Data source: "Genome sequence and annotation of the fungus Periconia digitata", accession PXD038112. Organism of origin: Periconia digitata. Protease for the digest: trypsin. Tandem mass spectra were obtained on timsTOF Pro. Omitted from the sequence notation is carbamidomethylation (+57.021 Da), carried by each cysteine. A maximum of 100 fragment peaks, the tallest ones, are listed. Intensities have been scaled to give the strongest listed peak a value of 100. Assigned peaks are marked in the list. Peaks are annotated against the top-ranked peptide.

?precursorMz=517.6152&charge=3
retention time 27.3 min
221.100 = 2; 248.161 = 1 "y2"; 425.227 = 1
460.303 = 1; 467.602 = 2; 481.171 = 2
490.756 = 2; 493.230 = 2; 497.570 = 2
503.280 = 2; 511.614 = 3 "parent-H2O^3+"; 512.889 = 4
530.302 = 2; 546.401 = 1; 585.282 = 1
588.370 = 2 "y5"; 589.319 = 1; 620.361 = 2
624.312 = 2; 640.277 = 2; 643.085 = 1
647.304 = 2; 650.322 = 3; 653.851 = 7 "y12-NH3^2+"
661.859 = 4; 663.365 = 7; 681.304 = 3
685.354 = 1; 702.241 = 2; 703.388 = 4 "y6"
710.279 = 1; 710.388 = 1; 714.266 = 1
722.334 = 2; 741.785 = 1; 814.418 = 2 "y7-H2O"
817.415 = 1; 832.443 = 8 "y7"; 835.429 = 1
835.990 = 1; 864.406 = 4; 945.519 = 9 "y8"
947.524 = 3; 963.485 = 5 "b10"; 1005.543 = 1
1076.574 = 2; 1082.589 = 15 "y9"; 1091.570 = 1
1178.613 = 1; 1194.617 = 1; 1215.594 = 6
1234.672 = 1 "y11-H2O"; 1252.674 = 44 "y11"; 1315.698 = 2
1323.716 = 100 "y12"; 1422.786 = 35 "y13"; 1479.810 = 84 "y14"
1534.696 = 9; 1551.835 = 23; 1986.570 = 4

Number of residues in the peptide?
Number of residues: 15.

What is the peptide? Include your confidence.
AGVAGLHLEDQVLTK
Estimated confidence: 99%

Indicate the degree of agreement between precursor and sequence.
The computed m/z is 517.6227; the error is therefore -14.6 ppm.

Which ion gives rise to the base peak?
At m/z 1323.716 the ion is y12, which denotes the last 12 residues (AGLHLEDQVLTK), charge 1+.

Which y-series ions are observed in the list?
y2, y5, y6, y7, y8, y9, y11, y12, y13 and y14.